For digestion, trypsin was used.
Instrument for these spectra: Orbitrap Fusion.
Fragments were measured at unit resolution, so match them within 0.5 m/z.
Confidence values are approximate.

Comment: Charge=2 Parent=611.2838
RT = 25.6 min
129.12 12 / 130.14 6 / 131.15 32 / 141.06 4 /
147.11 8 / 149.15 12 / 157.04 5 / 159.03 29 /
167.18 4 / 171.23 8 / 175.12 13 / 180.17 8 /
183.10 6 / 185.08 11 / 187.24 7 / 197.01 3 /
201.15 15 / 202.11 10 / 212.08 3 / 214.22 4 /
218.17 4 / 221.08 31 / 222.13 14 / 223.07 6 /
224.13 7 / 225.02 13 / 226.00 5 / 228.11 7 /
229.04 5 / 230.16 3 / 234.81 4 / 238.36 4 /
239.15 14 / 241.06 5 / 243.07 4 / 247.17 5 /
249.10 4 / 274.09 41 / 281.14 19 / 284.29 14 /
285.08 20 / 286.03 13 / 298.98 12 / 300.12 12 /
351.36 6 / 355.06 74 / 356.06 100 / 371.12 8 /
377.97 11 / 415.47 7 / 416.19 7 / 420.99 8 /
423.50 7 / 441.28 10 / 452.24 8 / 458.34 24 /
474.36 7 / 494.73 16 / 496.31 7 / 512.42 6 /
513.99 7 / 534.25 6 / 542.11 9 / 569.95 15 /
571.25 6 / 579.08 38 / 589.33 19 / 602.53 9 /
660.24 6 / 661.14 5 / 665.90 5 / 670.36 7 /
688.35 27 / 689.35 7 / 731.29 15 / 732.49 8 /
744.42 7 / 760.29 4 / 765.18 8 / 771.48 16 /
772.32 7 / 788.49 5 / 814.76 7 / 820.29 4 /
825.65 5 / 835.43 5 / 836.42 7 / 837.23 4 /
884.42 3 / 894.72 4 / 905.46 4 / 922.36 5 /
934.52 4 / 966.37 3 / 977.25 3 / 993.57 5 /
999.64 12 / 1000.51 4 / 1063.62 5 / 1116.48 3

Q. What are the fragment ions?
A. 274.09 (b3), 131.15 (a2), 159.03 (b2), 688.35 (y6), 458.34 (y4), 589.33 (y5), 284.29 (y2), 129.12 (y1-H2O), 441.28 (y4-NH3), 602.53 (parent-H2O++), 147.11 (y1), 371.12 (y3), 689.35 (y6 13C), 670.36 (y6-H2O), 534.25 (b5), 571.25 (y5-H2O), 835.43 (y7), 1063.62 (y9), 141.06 (b2-H2O), 1116.48 (y10-H2O)

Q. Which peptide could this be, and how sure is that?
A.
1. SADLM[Oxidation]VMSSHK (prob. 0.99)

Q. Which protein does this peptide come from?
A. NifS-like class-V aminotransferase, probable cysteine desulfurase (MSMEI_1207, I7FFP2), residues 190 to 200.